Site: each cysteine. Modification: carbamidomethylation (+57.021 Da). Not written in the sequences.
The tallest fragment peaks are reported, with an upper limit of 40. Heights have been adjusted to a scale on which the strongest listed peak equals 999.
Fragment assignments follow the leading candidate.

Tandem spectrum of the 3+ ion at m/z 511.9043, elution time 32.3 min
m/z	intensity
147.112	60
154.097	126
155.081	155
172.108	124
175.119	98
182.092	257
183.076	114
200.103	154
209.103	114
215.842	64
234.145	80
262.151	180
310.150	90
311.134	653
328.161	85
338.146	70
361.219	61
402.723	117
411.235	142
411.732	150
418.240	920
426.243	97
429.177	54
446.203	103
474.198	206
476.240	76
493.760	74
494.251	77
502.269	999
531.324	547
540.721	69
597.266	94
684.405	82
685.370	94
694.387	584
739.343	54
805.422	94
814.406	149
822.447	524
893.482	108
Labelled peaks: y1 +K = 147.11 | y6 = 739.34 | b8-H2O²⁺ = 446.20
Peptide call: EVHTQAENAEFMK, 60% or anything else, 40%
Observed mass: 1532.691 Da
Apparently also in the isolation window: QAQYLGVSR [z=2] - y1 = 175.12 | b2 = 200.10 | y2 = 262.15 | b3 = 328.16 | y3 = 361.22 | y4 = 418.24 | y5 = 531.32 | y6 = 694.39 | y7 = 822.45 | y8 = 893.48

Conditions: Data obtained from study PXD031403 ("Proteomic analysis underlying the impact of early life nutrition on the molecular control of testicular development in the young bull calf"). The specimen is from Bos taurus. Testis tissue homogenized, digested with PreOmics iST kit; label-free DDA on Q Exactive HF-X with M-Class UPLC, C18 column, 85 min gradient. The sample: material: testes parenchyma. The sample was digested using trypsin. Fragmentation was carried out by HCD.